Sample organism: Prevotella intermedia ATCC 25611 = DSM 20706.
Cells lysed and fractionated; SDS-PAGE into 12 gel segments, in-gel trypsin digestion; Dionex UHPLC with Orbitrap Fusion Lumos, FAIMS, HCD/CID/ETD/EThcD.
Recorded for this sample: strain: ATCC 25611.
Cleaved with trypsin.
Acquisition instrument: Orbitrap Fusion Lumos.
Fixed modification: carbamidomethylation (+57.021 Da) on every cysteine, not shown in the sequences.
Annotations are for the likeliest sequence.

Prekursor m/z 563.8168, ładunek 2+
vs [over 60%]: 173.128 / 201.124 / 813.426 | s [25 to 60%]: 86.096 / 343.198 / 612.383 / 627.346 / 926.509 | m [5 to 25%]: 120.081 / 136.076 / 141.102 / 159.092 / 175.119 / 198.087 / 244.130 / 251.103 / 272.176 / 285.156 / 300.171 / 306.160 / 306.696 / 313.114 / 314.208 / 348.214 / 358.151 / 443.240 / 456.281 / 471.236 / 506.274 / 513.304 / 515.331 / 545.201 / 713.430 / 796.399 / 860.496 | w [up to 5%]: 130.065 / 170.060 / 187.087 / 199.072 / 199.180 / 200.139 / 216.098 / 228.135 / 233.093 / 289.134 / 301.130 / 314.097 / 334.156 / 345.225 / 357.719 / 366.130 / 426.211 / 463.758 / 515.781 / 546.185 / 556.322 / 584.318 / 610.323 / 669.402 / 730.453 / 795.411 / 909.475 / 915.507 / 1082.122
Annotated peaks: imm L/I = 86.10 | imm W = 159.09 | a2 = 173.13 | b2 = 201.12 | y2 = 244.13 | int(IW-28) = 272.18 | int(NGI) = 285.16 | int(IW) = 300.17 | int(WN) = 301.13 | b3 = 314.21 | y3 = 343.20 | int(WNG) = 358.15 | y4 = 456.28 | y8^2 = 463.76 | int(IWNG) = 471.24 | y5 = 513.30 | y6-17 = 610.32 | y6 = 627.35 | y7-18 = 795.41 | y7-17 = 796.40 | y7 = 813.43 | y8-17 = 909.48 | y8 = 926.51
Proposed sequence: SLIWNGIVD[-18.0106]K (0.90)
Modifications: dehydration on D9; Formula: C53H83N13O14; Matched intensity: 66%; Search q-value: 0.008